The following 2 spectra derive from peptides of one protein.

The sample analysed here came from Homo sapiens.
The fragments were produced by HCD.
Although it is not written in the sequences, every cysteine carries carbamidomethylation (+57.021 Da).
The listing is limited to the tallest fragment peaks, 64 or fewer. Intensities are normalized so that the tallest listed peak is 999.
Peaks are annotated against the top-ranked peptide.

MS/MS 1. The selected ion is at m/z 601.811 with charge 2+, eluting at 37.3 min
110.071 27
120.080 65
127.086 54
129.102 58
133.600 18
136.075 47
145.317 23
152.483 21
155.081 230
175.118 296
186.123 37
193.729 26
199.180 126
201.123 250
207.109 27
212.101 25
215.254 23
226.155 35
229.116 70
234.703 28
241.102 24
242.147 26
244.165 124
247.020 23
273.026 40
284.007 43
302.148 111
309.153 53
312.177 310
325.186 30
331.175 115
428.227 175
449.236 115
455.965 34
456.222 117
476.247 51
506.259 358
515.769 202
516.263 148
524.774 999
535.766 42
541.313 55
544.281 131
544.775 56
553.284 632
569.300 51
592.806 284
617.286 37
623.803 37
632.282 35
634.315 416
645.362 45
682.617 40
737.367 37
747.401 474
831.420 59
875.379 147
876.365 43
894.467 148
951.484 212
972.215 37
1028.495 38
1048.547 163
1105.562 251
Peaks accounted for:
- y(1) +R, 175.118
- y(2) +H, 312.177
- y(3) +H, 449.236
- y(4) +G, 506.259
- y(5) +Q, 634.315
- y(6) +L, 747.401
- y(7) +F, 894.467
- y(8) +G, 951.484
- y(8) 2+, 476.247
- y(9) +P, 1048.547
- y(9) 2+, 524.774
- y(10) +G, 1105.562
- y(10) 2+, 553.284
- b(2) +PG, 155.081
- b(4) +PG, 309.153
- b(5) +F, 456.222
- b(10), 1028.495
- y(5)-NH3, 617.286
- y(9)-NH3 2+, 516.263
- y(10)-NH3 2+, 544.775
- a(2), 127.086
- a(5), 428.227
- precursor-H2O 2+, 592.806
- internal-GPG, 212.101
- internal-LQ, 242.147
- internal-PGF, 302.148
- imm. H, 110.071
- imm. F, 120.080
Call: PGPGFLQGHHR
Posterior probability: 99%

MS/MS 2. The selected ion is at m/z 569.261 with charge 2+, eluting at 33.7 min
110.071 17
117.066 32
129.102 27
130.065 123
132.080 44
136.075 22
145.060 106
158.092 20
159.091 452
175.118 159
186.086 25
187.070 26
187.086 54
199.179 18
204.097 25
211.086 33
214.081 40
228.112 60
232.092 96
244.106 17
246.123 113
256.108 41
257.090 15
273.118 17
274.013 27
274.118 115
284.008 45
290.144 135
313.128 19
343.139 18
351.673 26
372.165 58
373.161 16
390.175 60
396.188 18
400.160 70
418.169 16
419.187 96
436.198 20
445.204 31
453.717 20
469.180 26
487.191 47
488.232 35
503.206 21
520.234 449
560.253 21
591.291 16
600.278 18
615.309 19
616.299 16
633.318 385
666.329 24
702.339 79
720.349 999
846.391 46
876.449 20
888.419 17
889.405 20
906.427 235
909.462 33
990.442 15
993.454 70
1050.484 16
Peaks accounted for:
- y(1) +R, 175.118
- y(2) +D, 290.144
- y(3) +E, 419.187
- y(4) +T, 520.234
- y(5) +L, 633.318
- y(6) +S, 720.349
- y(7) +W, 906.427
- y(7) 2+, 453.717
- y(8) +S, 993.454
- y(9) +G, 1050.484
- b(2) +SG, 145.060
- b(3) +S, 232.092
- b(4) +W, 418.169
- y(1)-NH3, 158.092
- y(2)-NH3, 273.118
- y(4)-NH3, 503.206
- y(5)-H2O, 615.309
- y(6)-H2O, 702.339
- y(6)-H2O 2+, 351.673
- y(7)-H2O, 888.419
- y(7)-NH3, 889.405
- y(7)-NH3 2+, 445.204
- y(8)-H2O 2+, 488.232
- b(3)-H2O, 214.081
- b(4)-H2O, 400.160
- b(5)-H2O, 487.191
- b(6)-H2O, 600.278
- a(2), 117.066
- a(3), 204.097
- a(4), 390.175
- precursor-H2O 2+, 560.253
- internal-SW-CO, 246.123
- internal-SW-H2O, 256.108
- internal-SW, 274.118
- imm. W, 159.091
Call: SGSWSLTEDR
Posterior probability: 99%

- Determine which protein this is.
  Zinc finger protein 324B (ZNF324B, Q6AW86).

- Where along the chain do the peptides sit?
  SGSWSLTEDR (79-88), PGPGFLQGHHR (517-527).

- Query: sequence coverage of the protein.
  Sequence coverage is 4% (21 of 544 residues).